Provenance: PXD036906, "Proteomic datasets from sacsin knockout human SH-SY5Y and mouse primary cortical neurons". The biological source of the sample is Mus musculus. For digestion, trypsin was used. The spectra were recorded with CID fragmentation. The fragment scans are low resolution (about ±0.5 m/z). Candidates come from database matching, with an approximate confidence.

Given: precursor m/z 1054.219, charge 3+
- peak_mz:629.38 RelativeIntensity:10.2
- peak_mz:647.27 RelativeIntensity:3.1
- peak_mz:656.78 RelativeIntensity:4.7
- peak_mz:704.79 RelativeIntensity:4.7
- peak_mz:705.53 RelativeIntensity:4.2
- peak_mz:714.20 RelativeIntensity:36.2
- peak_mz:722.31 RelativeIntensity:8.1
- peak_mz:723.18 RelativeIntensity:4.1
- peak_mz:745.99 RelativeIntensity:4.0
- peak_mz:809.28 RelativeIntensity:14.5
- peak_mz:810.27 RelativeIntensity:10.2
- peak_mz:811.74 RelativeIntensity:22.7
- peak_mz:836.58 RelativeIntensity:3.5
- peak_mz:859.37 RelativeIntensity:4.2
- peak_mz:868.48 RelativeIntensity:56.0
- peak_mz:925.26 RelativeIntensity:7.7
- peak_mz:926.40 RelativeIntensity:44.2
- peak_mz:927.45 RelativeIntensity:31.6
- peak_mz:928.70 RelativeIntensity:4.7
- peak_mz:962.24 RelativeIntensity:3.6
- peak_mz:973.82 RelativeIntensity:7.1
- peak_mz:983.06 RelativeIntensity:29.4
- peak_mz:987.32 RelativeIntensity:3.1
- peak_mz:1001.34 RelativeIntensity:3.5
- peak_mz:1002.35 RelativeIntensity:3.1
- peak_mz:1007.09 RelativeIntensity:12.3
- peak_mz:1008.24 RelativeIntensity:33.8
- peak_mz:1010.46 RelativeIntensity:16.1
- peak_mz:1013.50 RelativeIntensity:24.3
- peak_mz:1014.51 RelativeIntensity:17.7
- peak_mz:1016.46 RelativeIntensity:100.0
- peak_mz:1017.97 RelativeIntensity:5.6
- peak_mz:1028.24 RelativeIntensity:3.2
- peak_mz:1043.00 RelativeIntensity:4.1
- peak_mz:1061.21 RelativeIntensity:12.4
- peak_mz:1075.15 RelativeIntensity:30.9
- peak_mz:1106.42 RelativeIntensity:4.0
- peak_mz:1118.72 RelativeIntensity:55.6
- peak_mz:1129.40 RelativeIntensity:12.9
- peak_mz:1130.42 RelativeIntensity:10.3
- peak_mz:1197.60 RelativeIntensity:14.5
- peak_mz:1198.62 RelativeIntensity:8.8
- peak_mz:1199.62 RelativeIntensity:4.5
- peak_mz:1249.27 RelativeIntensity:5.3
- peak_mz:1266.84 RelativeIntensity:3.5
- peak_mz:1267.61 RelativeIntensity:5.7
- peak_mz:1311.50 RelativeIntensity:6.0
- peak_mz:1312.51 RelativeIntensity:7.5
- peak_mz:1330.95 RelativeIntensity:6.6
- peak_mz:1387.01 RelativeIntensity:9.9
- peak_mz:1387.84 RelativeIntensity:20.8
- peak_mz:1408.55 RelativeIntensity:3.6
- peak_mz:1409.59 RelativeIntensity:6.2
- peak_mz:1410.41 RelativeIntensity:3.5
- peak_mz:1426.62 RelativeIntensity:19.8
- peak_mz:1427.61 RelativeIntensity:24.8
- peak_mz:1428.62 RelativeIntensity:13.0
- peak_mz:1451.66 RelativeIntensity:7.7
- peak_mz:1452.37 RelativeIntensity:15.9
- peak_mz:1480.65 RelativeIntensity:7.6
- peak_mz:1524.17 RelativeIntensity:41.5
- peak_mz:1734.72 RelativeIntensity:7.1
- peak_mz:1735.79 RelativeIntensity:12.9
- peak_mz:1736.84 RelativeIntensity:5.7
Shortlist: {"(+229.16)-GTQLPTVSPSPPVMIPTVPHTEYIEGSP": "90%"}
Mods: a TMT 6/10/11-plex tag on the N-terminus | Theoretical neutral mass: 3159.6365 Da | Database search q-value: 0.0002 | Precursor neutral mass: 3159.635 Da
Fragment annotation:
m/z 629.38: b4
m/z 647.27: y6-H2O
m/z 714.20: y13++
m/z 811.74: b14++
m/z 868.48: b15++
m/z 926.40: b7
m/z 927.45: b7 iso1
m/z 1013.50: b8
m/z 1014.51: b8 iso1
m/z 1016.46: b18++
m/z 1129.40: y10
m/z 1130.42: y10 iso1
m/z 1197.60: b10
m/z 1198.62: b10 iso1
m/z 1311.50: y12-H2O
m/z 1387.01: b24++ or y26++
m/z 1408.55: y13-H2O
m/z 1426.62: y13